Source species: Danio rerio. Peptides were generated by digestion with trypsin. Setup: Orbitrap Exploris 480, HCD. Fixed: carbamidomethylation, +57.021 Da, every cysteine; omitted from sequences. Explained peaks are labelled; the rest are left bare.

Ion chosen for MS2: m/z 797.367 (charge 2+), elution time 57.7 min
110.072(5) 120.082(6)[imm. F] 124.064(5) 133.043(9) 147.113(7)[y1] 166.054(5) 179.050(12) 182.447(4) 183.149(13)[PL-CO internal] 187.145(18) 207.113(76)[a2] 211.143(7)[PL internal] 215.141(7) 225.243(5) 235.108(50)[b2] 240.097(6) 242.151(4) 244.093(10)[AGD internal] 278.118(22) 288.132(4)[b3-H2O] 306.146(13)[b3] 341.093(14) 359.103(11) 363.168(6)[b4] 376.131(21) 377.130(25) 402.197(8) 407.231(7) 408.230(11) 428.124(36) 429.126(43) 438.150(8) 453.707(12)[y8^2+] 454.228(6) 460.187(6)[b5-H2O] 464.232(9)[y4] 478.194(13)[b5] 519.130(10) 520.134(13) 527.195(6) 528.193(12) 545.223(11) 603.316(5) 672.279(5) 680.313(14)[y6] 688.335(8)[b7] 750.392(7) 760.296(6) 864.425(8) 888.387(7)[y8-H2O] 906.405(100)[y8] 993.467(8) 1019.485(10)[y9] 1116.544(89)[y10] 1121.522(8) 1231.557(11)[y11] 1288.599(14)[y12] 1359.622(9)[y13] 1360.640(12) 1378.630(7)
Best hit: SFAGDPLPESESTEK - 99%
Mods: none | Monoisotopic mass: 1592.7206 Da | Intensity explained: 55% | From protein: Amine oxidase (aoc2, A0A8M1N4I9) | Precursor neutral mass: 1592.719 Da | Peptide ends: one end was not made by the enzyme | Order not fixed by the main ion series: S1-F2, P8-E9, S10-E11, S12-E14